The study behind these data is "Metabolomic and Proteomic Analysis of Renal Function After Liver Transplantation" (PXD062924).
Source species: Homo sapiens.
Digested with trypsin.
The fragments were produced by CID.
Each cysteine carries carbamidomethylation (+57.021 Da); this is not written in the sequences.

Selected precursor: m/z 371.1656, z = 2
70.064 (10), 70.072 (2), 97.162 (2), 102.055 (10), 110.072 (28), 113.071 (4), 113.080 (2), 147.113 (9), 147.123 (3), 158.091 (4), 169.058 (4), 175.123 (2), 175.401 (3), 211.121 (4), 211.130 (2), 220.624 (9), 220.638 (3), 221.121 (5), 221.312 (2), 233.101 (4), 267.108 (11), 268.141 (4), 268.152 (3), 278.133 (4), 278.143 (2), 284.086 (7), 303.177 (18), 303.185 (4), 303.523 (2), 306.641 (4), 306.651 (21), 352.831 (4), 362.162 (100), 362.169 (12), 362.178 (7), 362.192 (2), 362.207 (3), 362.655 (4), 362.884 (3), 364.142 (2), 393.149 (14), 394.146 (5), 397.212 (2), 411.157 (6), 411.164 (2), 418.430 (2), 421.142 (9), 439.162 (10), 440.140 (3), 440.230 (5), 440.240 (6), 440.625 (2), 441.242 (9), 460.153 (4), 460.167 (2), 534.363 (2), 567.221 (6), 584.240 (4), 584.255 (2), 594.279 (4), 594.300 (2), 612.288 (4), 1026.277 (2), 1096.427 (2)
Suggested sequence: EGDHGAR (95%)
Error: -4.7 ppm
Matched intensity: 57%
Bonds covered: 5 of 6
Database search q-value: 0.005
From protein: Complement C3 (C3, P01024)
Residues: 586-592
Measured neutral mass: 740.317 Da
Specificity: one end was not made by the enzyme
Stretches of unproven order: G5-A6
Assigned peaks:
102.055,a1
110.072,H immonium
158.091,y1-NH3
169.058,b2-H2O
175.123,y1
220.624,y4 2+
278.133,y5 2+
284.086,b3-H2O
303.177,y3
306.651,y6 2+
362.162,p-H2O 2+
362.655,p-NH3 2+
411.164,a4
421.142,b4-H2O
439.162,b4
440.240,y4
567.221,b6
594.279,y6-H2O
612.288,y6